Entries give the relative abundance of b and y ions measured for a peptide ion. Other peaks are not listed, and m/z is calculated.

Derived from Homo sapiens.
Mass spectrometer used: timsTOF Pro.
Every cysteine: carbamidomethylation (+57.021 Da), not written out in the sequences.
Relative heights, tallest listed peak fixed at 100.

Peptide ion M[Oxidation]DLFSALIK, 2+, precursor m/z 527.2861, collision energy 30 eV
[260.197,13%] = y2+;[263.070,44%] = b2+;[373.281,48%] = y3+;[376.154,38%] = b3+;[444.318,26%] = y4+;[531.350,83%] = y5+;[678.419,100%] = y6+;[681.291,13%] = b6+;[791.503,23%] = y7+;[794.375,28%] = b7+
[906.529,35%] = y8+

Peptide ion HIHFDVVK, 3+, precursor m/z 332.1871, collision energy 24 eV
[251.150,72%] = b2+;[325.656,100%] = b5++;[345.250,23%] = y3+;[372.706,51%] = y6++;[388.209,68%] = b3+;[460.277,37%] = y4+;[535.278,18%] = b4+;[607.345,49%] = y5+;[650.305,74%] = b5+;[744.404,22%] = y6+
[749.373,7%] = b6+

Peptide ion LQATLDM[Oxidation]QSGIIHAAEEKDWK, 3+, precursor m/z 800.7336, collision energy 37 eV
[313.187,49%] = b3+;[333.192,97%] = y2+;[414.235,43%] = b4+;[448.219,31%] = y3+;[557.270,64%] = y9++;[613.812,81%] = y10++;[670.354,70%] = y11++;[698.865,100%] = y12++;[834.399,11%] = y6+;[1004.472,34%] = b9+
[1044.507,94%] = y18++;[1061.493,62%] = b10+;[1080.026,86%] = y19++;[1113.532,32%] = y9+;[1144.055,77%] = y20++

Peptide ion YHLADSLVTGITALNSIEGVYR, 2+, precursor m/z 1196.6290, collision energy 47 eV
[301.130,52%] = b2+;[338.182,72%] = y2+;[414.214,60%] = b3+;[437.251,10%] = y3+;[485.251,39%] = b4+;[494.272,91%] = y4+;[600.278,62%] = b5+;[623.315,52%] = y5+;[687.310,60%] = b6+;[736.399,56%] = y6+
[800.394,27%] = b7+;[823.431,64%] = y7+;[899.462,100%] = b8+;[937.474,65%] = y8+;[1000.510,47%] = b9+;[1050.558,55%] = y9+;[1057.531,36%] = b10+;[1121.595,23%] = y10+;[1170.615,75%] = b11+;[1222.643,24%] = y11+
[1271.663,36%] = b12+;[1335.727,50%] = y12+;[1392.748,58%] = y13+;[1455.784,30%] = b14+;[1493.796,56%] = y14+;[1592.864,44%] = y15+

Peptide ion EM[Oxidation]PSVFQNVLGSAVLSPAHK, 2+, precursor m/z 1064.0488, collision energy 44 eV
[277.085,38%] = b2+;[374.138,47%] = b3+;[452.262,34%] = y4+;[461.170,46%] = b4+;[539.294,60%] = y5+;[560.238,35%] = b5+;[652.378,81%] = y6+;[707.307,100%] = b6+;[751.446,54%] = y7+;[822.483,69%] = y8+
[835.365,43%] = b7+;[949.408,63%] = b8+;[1079.621,60%] = y11+;[1292.732,100%] = y13+

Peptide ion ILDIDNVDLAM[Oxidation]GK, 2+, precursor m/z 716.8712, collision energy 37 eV
[342.202,93%] = b3+;[351.170,79%] = y3+;[422.207,90%] = y4+;[455.286,60%] = b4+;[535.291,51%] = y5+;[570.313,45%] = b5+;[650.318,100%] = y6+;[684.356,28%] = b6+;[749.386,58%] = y7+;[783.425,74%] = b7+
[863.429,69%] = y8+;[978.456,26%] = y9+;[1082.573,21%] = b10+;[1091.540,34%] = y10+;[1206.567,38%] = y11+;[1229.608,40%] = b11+;[1319.651,70%] = y12+

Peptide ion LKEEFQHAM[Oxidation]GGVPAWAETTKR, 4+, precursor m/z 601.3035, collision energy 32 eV
[242.186,43%] = b2+;[303.214,35%] = y2+;[317.680,37%] = y5++;[353.198,51%] = y6++;[371.229,15%] = b3+;[404.262,60%] = y3+;[492.251,17%] = b8++;[500.271,29%] = b4+;[505.309,68%] = y4+;[530.283,58%] = y9++
[565.769,22%] = b9++;[594.279,37%] = b10++;[622.790,33%] = b11++;[634.352,32%] = y5+;[647.340,20%] = b5+;[672.324,61%] = b12++;[705.389,100%] = y6+;[710.356,21%] = y13++;[720.851,40%] = b13++;[756.369,44%] = b14++
[775.398,27%] = b6+;[891.468,31%] = y7+;[962.505,12%] = y8+;[1059.558,26%] = y9+;[1130.530,7%] = b9+;[1343.641,22%] = b12+

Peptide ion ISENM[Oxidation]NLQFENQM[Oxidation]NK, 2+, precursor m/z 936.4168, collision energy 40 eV
[261.156,49%] = y2+;[408.191,43%] = y3+;[444.209,49%] = b4+;[536.250,33%] = y4+;[591.244,62%] = b5+;[650.293,100%] = y5+;[705.287,20%] = b6+;[779.335,38%] = y6+;[818.371,51%] = b7+;[926.404,94%] = y7+
[946.430,49%] = b8+;[1054.462,90%] = y8+;[1167.546,26%] = y9+;[1222.541,48%] = b10+;[1281.589,24%] = y10+

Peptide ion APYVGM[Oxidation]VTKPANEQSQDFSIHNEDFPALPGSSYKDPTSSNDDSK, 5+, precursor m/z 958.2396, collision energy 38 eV
[332.160,54%] = b3+;[431.229,48%] = b4+;[488.250,16%] = b5+;[635.286,59%] = b6+;[734.354,63%] = b7+;[751.869,13%] = b14++;[842.868,50%] = y16++;[950.406,34%] = y9+;[963.497,100%] = b9+;[1065.433,36%] = y10+
[1411.640,30%] = b25++;[1495.685,24%] = b27++

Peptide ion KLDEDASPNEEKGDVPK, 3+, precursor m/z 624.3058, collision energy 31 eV
[242.186,66%] = b2+;[244.166,54%] = y2+;[357.213,77%] = b3+;[386.714,71%] = y7++;[486.256,16%] = b4+;[515.282,37%] = y5+;[550.249,45%] = b10++;[556.783,66%] = y10++;[600.299,61%] = y11++;[601.283,62%] = b5+
[635.817,100%] = y12++;[643.377,66%] = y6+;[672.320,57%] = b6+;[693.331,33%] = y13++;[757.852,68%] = y14++;[759.352,50%] = b7+;[764.842,70%] = b14++;[772.420,75%] = y7+;[814.376,28%] = b15++;[815.366,77%] = y15++
[1015.505,38%] = y9+;[1099.490,10%] = b10+;[1112.558,47%] = y10+

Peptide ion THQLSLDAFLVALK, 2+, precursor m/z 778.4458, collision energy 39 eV
[239.114,100%] = b2+;[260.197,43%] = y2+;[331.234,15%] = y3+;[367.172,55%] = b3+;[430.302,59%] = y4+;[480.257,57%] = b4+;[543.386,20%] = y5+;[567.289,54%] = b5+;[680.373,11%] = b6+;[761.492,27%] = y7+
[795.400,29%] = b7+;[866.437,32%] = b8+;[876.519,36%] = y8+;[989.603,30%] = y9+;[1013.505,42%] = b9+;[1076.635,22%] = y10+;[1126.589,24%] = b10+;[1189.719,12%] = y11+;[1225.658,16%] = b11+;[1317.778,18%] = y12+

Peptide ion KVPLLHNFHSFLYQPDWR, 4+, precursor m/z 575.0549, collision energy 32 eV
[228.171,22%] = b2+;[287.143,20%] = y4++;[325.223,35%] = b3+;[344.729,23%] = b6++;[361.198,97%] = y2+;[438.307,7%] = b4+;[475.285,15%] = b8++;[476.225,19%] = y3+;[543.814,13%] = b9++;[551.392,18%] = b5+
[573.278,100%] = y4+;[587.330,28%] = b10++;[606.296,16%] = y9++;[660.864,21%] = b11++;[688.450,10%] = b6+;[701.337,17%] = y5+;[717.406,12%] = b12++;[802.493,11%] = b7+;[864.400,34%] = y6+;[911.494,14%] = b15++
[949.562,8%] = b8+;[977.484,13%] = y7+

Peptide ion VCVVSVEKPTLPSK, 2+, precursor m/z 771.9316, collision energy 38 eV
[260.106,100%] = b2+;[331.198,79%] = y3+;[359.175,47%] = b3+;[444.282,65%] = y4+;[458.243,56%] = b4+;[545.275,58%] = b5+;[642.382,84%] = y6+;[644.344,55%] = b6+;[770.477,66%] = y7+;[773.386,32%] = b7+
[899.520,9%] = y8+;[998.588,20%] = y9+;[1085.620,46%] = y10+;[1184.688,38%] = y11+;[1212.666,42%] = b11+;[1283.757,45%] = y12+

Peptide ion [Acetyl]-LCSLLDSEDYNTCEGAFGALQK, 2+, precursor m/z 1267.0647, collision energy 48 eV
[275.171,60%] = y2+;[316.133,38%] = b2+;[388.255,42%] = y3+;[403.165,35%] = b3+;[459.293,22%] = y4+;[516.249,47%] = b4+;[516.314,45%] = y5+;[629.333,48%] = b5+;[663.382,35%] = y6+;[734.420,23%] = y7+
[744.360,51%] = b6+;[791.441,100%] = y8+;[831.392,14%] = b7+;[920.484,6%] = y9+;[960.434,24%] = b8+;[1075.461,6%] = b9+;[1080.514,41%] = y10+;[1181.562,34%] = y11+;[1238.525,7%] = b10+;[1295.605,15%] = y12+
[1352.568,13%] = b11+;[1453.615,32%] = b12+;[1458.668,14%] = y13+